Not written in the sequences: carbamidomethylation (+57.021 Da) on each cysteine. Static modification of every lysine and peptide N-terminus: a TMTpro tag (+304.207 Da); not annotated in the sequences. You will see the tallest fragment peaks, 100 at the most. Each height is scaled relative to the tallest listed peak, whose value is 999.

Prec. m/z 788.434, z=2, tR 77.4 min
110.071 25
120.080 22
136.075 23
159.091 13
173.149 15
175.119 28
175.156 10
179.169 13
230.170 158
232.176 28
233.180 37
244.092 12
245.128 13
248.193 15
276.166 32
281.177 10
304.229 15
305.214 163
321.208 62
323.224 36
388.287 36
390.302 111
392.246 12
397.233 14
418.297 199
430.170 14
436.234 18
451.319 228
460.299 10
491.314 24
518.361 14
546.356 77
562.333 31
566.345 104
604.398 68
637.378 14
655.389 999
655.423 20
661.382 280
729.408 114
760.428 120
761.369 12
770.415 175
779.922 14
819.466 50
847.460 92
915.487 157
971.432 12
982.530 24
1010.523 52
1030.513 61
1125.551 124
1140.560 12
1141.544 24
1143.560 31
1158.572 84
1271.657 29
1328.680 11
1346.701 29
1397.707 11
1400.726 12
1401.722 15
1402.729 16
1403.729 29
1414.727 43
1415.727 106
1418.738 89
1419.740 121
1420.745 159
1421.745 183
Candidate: IQDWYDK - 0.99
Theoretical neutral mass: 1574.8590 Da; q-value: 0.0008; Source protein: Keratin, type I cytoskeletal 9 (KRT9, P35527); Protein positions: 185-191; Observed mass: 1574.853 Da; Order taken from the database: none
Peak annotations: 136.075 -> Imm-Y, 159.091 -> Imm-W, 305.214 -> whole tag, 390.302 -> a1, 418.297 -> b1, 430.170 -> internal-QDW, 451.319 -> y1, 518.361 -> a2, 546.356 -> b2, 566.345 -> y2, 661.382 -> b3, 729.408 -> y3, 779.922 -> p-NH3²⁺, 819.466 -> a4, 847.460 -> b4, 915.487 -> y4, 982.530 -> a5, 1010.523 -> b5, 1030.513 -> y5, 1125.551 -> b6, 1140.560 -> y6-H2O, 1141.544 -> y6-NH3, 1158.572 -> y6

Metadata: Sample from Homo sapiens. The digest was prepared with trypsin. MS instrument: Orbitrap Exploris 480 | fragmentation: HCD.